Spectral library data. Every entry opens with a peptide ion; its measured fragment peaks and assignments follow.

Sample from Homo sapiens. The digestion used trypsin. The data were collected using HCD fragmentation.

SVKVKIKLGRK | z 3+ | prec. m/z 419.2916
[110.072,149],[129.103,877] "y1-H2O",[130.087,49] "y1-NH3"
[149.025,146],[159.113,1000] "a2",[159.125,60]
[175.120,70],[183.150,69],[187.109,166] "b2"
[192.077,46],[209.105,204],[228.171,49] "int. VK"
[272.173,76],[273.136,47],[284.104,86]
[301.131,544],[301.212,41] "y5(2+)",[306.702,208]
[312.702,47],[342.133,54],[343.203,174]
[345.225,69],[351.584,50],[357.259,58] "y9(3+)"
[360.237,155] "y3",[369.736,522],[376.594,196]
[376.928,208],[390.282,62] "y10(3+)",[392.781,56]
[395.734,40],[398.244,66],[401.193,146]
[402.181,43],[411.254,195],[413.290,70] "prec-H2O(3+)"
[413.614,46] "prec-NH3(3+)",[413.958,40],[414.270,61] "b4"
[421.801,311] "y7(2+)",[439.183,295],[441.251,48]
[462.334,58],[463.257,48],[471.271,74]
[471.338,463] "y8(2+)",[473.322,368] "y4",[514.300,274]
[526.878,76],[528.326,268],[535.385,925] "y9(2+)"
[551.274,88],[601.419,153] "y5",[634.390,39]
[641.417,197],[653.410,46],[685.372,46]
[714.499,169] "y6",[715.512,49],[734.488,41]
[738.476,52],[798.453,52],[970.600,46]
[1238.529,49]
Confidence: secure, 99%

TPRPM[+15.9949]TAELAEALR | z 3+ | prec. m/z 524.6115
[110.071,528],[120.081,640],[129.066,317]
[129.102,252],[130.086,127],[147.113,182]
[157.133,153],[166.061,122],[173.092,184]
[175.119,488] "y1",[183.113,196],[185.129,160]
[186.087,452],[199.180,197],[200.139,140]
[201.087,181],[215.139,199],[219.149,250]
[233.165,357],[243.134,168],[244.166,132]
[247.144,201],[254.156,162],[257.124,409]
[261.160,155],[271.177,135] "y2-NH3",[275.208,175]
[300.152,351] "b5(2+)",[341.181,119],[341.670,387] "b6-H2O(2+)"
[350.676,227] "b6(2+)",[355.210,133] "b3",[359.240,340] "y3"
[377.192,119] "b7-H2O(2+)",[386.199,113] "b7(2+)",[412.270,151]
[477.753,169],[488.282,729] "y4",[506.243,198]
[534.296,162],[534.805,116],[559.286,166]
[559.329,1000] "y5",[583.341,252],[599.308,188]
[607.843,155],[672.364,184],[672.419,489]
[687.418,115],[696.432,141],[700.363,271]
[771.404,175],[783.461,146],[801.395,158]
[801.471,571],[825.482,210],[836.455,141]
[872.511,110],[900.369,143],[900.459,386]
[954.440,129],[954.539,285],[1067.635,115]
[1214.719,132]
Confidence: secure, 99%

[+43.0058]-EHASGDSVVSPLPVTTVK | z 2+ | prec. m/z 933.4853
[147.113,252] "y1",[267.109,413],[294.180,233]
[310.114,955] "b2",[353.155,118] "a3",[381.151,847] "b3"
[448.276,328] "y4",[468.181,435] "b4",[480.275,141]
[565.240,416],[640.229,277] "b6",[644.398,752] "y6"
[711.878,300],[712.381,326],[726.375,1000]
[727.265,200] "b7",[730.373,112],[731.335,114]
[797.415,231],[808.316,373] "b8-H2O",[827.410,368]
[828.403,225],[838.465,280] "y17-H2O(2+)",[844.416,226]
[847.462,754] "y17(2+)",[847.963,879] "y17(2+) M+1",[854.543,570] "y8"
[855.534,266],[878.142,280],[881.465,115]
[902.968,220],[911.983,240],[912.487,349]
[916.478,431],[916.993,216],[924.473,251] "prec-H2O(2+)"
[924.978,334] "prec-NH3(2+)",[925.394,509] "b9",[927.441,249]
[931.495,182],[939.489,111],[941.572,880] "y9"
[945.466,371],[994.415,208] "b10-H2O",[1001.867,342]
[1002.195,368],[1002.530,446],[1012.436,337] "b10"
[1013.495,189],[1040.636,881] "y10",[1139.695,214] "y11"
[1154.081,268],[1169.572,113],[1179.567,192]
[1222.563,561] "b12",[1226.729,382] "y12",[1260.642,344]
[1269.631,194],[1310.168,194],[1373.649,196]
[1398.776,290] "y14",[1399.787,340] "y14 M+1",[1485.814,836] "y15"
[1556.842,286] "y16"
Confidence: secure, 99%